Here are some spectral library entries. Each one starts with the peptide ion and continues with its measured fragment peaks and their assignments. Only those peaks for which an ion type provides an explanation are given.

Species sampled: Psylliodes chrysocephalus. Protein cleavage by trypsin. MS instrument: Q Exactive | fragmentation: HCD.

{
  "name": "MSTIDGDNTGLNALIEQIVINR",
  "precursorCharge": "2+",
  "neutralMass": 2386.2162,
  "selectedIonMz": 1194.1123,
  "peakList": [[175.119, 24, "y1"], [185.165, 12, "int IV-CO"], [187.144, 8, "int TI-CO"], [213.159, 12, "int IV"], [215.139, 7, "int TI"], [219.080, 7, "b2"], [272.135, 8, "y2-NH3"], [289.162, 73, "y2"], [302.117, 46, "b3-H2O"], [320.128, 17, "b3"], [330.167, 12, "int TID"], [402.246, 75, "y3"], [405.215, 13, "a4"], [415.201, 13, "b4-H2O"], [417.198, 7, "int STID"], [433.211, 6, "b4"], [501.315, 86, "y4"], [548.235, 11, "b5"], [614.400, 31, "y5"], [720.289, 10, "b7"], [742.459, 40, "y6"], [834.330, 6, "b8"], [854.471, 7, "y7-NH3"], [871.501, 100, "y7"], [917.377, 9, "b9-H2O"], [984.586, 69, "y8"], [1087.476, 7, "b11-H2O"], [1088.459, 5, "b11-NH3"], [1097.670, 57, "y9"], [1105.486, 7, "b11"], [1168.707, 45, "y10"], [1185.593, 7, "prec-NH3²⁺"], [1219.535, 6, "b12"], [1273.549, 7, "b13-NH3"], [1282.750, 75, "y11"], [1290.563, 9, "b13"], [1386.625, 6, "b14-NH3"], [1395.828, 22, "y12"], [1452.855, 78, "y13"], [1553.900, 36, "y14"], [1667.943, 27, "y15"], [1782.985, 11, "y16"], [1839.991, 29, "y17"], [1938.001, 7, "y18-NH3"], [1955.023, 34, "y18"]]
}
Confidence: 99%

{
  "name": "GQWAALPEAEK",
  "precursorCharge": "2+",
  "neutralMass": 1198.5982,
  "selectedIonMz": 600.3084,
  "peakList": [[84.081, 26, "imm. K-NH3"], [86.097, 80, "imm. L/I"], [129.102, 74, "y1-H2O"], [130.087, 19, "y1-NH3"], [147.113, 43, "y1"], [159.092, 90, "imm. W"], [169.061, 44, "b2-NH3"], [186.087, 86, "b2"], [329.159, 17, "int WAA"], [347.190, 14, "y3"], [372.166, 22, "b3"], [427.184, 16, "int PEAE"], [499.252, 19, "y9-NH3²⁺"], [573.288, 100, "y5"], [686.372, 30, "y6"], [757.411, 72, "y7"], [828.447, 61, "y8"], [1014.527, 41, "y9"]]
}
Confidence: 99%

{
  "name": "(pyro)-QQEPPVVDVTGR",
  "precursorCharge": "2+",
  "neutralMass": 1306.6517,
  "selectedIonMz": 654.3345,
  "peakList": [[101.071, 5, "imm. Q"], [102.055, 6, "imm. E"], [175.119, 11, "y1"], [212.104, 5, "a2"], [232.140, 4, "y2"], [240.098, 22, "b2"], [258.144, 5, "int VTG"], [294.181, 10, "int PPV"], [333.188, 7, "y3"], [369.139, 7, "b3"], [393.252, 4, "int PPVV"], [421.740, 12, "y8²⁺"], [432.260, 7, "y4"], [466.192, 6, "b4"], [470.266, 100, "y9²⁺"], [547.284, 19, "y5"], [646.352, 24, "y6"], [745.417, 4, "y7"], [842.472, 22, "y8"], [939.525, 17, "y9"]]
}
Confidence: 99%

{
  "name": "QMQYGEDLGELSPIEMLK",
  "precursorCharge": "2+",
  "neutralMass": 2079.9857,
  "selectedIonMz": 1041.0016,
  "peakList": [[147.113, 15, "y1"], [183.149, 7, "int PI-CO"], [187.071, 7, "int GE"], [211.144, 6, "int PI"], [232.111, 22, "a2"], [242.095, 16, "b2-H2O"], [243.080, 16, "b2-NH3"], [260.107, 37, "b2"], [260.196, 17, "y2"], [264.134, 9, "int QY-CO"], [292.129, 9, "int QY"], [302.098, 12, "int GED"], [340.187, 20, "int PIE"], [350.134, 10, "int YGE"], [370.154, 28, "b3-H2O"], [371.138, 100, "b3-NH3"], [388.165, 55, "b3"], [391.237, 25, "y3"], [415.179, 6, "int GEDL"], [427.221, 6, "int ELSP"], [465.162, 24, "int YGED"], [471.228, 14, "int PIEM"], [520.280, 26, "y4"], [533.217, 11, "b4-H2O"], [534.202, 32, "b4-NH3"], [551.223, 9, "b4"], [584.315, 8, "int PIEML"], [591.222, 21, "b5-NH3"], [720.266, 8, "b6-NH3"], [730.418, 80, "y6"], [817.450, 56, "y7"], [834.307, 14, "b7-H2O"], [835.292, 11, "b7-NH3"], [902.442, 12, "y16-H2O²⁺"], [930.536, 35, "y8"], [947.389, 7, "b8-H2O"], [948.371, 5, "b8-NH3"], [965.406, 6, "b8"], [1031.995, 52, "prec-H2O²⁺"], [1059.577, 15, "y9"], [1116.598, 89, "y10"], [1229.684, 35, "y11"], [1333.570, 11, "b12-H2O"], [1344.709, 38, "y12"], [1473.750, 14, "y13"], [1512.762, 6, "y14-H2O"], [1530.772, 64, "y14"], [1693.835, 45, "y15"], [1804.874, 11, "y16-NH3"], [1821.901, 6, "y16"]]
}
Confidence: 99%